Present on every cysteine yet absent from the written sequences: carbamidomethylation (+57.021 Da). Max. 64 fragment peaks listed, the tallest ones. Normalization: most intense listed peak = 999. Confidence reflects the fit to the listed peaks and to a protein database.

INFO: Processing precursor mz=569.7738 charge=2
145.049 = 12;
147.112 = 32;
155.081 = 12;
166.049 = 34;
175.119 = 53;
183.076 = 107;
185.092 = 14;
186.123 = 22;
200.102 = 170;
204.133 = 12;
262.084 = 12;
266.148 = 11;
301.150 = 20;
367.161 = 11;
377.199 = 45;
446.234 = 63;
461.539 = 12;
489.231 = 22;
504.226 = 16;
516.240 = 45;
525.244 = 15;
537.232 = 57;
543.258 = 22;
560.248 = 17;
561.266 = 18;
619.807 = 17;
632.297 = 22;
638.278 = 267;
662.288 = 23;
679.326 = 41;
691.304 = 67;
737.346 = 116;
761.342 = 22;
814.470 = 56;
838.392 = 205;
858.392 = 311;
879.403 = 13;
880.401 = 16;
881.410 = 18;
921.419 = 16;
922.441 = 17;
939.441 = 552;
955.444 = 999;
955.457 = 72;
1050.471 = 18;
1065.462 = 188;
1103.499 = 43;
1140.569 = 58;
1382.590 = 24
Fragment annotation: 147.112 y_1, 183.076 b_2-NH3, 200.102 b_2, 262.084 int. TC, 301.150 b_3, 377.199 y_3, 525.244 y_9-H2O++, 537.232 y_4, 638.278 y_5, 737.346 y_6, 838.392 y_7, 939.441 y_8, 1050.471 y_9-NH3
Proposed sequence: AQTTVTCTEK
Confidence: near certain
Runners-up: none in contention
Mods: only the fixed ones
Elemental formula: C45H79N13O19S
Monoisotopic mass: 1137.5336 Da
Precursor error: -0.5 ppm
Matched intensity: 40%
Bonds covered: 7 of 9
Protein: Complement factor H-related protein 3 (CFHR3, Q02985)
Location: 123-132

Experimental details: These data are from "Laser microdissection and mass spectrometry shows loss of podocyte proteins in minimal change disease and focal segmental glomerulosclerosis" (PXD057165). The sample under study is from Homo sapiens. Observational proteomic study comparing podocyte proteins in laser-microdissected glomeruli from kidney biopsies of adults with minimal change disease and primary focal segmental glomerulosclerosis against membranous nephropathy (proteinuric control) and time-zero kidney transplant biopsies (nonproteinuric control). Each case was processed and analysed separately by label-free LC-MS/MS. The sample: material: kidney glomeruli (laser-microdissected, FFPE biopsy); clinical group: membranous nephropathy. Digestion: trypsin. Measurements were performed with Q Exactive as the instrument.